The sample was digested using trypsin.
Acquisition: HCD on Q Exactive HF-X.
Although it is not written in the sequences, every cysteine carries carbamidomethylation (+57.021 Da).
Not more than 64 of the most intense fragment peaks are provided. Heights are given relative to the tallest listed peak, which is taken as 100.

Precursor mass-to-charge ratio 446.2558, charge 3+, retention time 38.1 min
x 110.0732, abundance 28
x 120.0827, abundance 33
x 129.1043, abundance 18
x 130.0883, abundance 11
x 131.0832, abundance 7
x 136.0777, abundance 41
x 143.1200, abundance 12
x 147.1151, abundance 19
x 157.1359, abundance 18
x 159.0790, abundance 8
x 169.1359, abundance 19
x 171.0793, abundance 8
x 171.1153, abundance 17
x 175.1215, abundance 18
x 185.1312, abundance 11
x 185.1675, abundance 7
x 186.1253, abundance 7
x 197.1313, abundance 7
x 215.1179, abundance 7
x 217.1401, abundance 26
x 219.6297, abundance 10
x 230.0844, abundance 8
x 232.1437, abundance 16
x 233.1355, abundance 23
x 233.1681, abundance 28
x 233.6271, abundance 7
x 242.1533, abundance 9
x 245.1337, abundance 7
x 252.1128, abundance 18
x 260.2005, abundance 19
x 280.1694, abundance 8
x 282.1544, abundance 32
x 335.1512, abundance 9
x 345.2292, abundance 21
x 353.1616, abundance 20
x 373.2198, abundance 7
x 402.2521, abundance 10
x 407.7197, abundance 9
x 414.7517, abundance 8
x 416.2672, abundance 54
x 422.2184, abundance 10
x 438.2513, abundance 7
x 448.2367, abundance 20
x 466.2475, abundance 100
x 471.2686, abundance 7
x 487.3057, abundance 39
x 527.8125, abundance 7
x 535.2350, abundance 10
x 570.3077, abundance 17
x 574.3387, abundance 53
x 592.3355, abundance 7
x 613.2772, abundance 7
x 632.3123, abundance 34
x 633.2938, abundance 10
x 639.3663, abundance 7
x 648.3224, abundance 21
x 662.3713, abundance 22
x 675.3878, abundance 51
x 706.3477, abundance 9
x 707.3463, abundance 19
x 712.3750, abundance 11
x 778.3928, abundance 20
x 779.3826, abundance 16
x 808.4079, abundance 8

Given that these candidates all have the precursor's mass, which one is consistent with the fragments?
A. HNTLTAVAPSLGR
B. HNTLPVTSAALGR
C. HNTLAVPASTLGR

HNTLPVTSAALGR, listed as B. b and y ions matched in the spectrum: 7 for A, 13 for B and 7 for C.

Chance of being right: 99%
Peak annotations: imm H at 110.0732, internal SA-CO at 131.0832, internal LG-CO at 143.1200, internal AL-CO at 157.1359, internal SA at 159.0790, internal PV-CO at 169.1359, internal LG at 171.1153, y1+ at 175.1215, internal AL at 185.1312, internal PV at 197.1313, y2-NH3+ at 215.1179, y2+ at 232.1437, b4++ at 233.6271, internal ALG at 242.1533, b2+ at 252.1128, b5++ at 282.1544, b3-H2O+ at 335.1512, y3+ at 345.2292, b3+ at 353.1616, y4+ at 416.2672, a4+ at 438.2513, b4-H2O+ at 448.2367, b4+ at 466.2475, y5+ at 487.3057, y6+ at 574.3387, b6+ at 662.3713, y7+ at 675.3878